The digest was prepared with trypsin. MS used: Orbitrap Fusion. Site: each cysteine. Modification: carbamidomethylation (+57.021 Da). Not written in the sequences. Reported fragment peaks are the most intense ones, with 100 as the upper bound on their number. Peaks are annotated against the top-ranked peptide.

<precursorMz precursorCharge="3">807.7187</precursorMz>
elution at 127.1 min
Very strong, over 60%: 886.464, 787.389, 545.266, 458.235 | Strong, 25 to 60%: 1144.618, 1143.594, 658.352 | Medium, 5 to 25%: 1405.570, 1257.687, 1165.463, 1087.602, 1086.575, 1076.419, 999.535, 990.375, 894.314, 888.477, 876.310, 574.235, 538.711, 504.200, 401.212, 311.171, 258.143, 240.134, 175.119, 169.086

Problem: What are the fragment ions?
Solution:
175.119 → y1
240.134 → int(LGS-H2O)
258.143 → int(LGS)
401.212 → y3
458.235 → y4
545.266 → y5
658.352 → y6
787.389 → y7
876.310 → b8-H2O
886.464 → y8
894.314 → b8
990.375 → b9-NH3
999.535 → y9
1076.419 → b10-H2O
1086.575 → y10
1143.594 → y11
1165.463 → b11
1405.570 → b14-NH3

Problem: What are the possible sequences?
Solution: EASNM(+15.99)TDEISALGSLVELSGPER
Posterior probability: 99%
Lower-ranked matches: none in contention

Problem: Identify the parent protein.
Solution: Uncharacterized protein (CHLRE_04g213250v5, A0A2K3DTW7), residues 236 to 258.

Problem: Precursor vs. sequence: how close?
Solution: The deviation from the calculated m/z of 807.7198 is -1.4 ppm.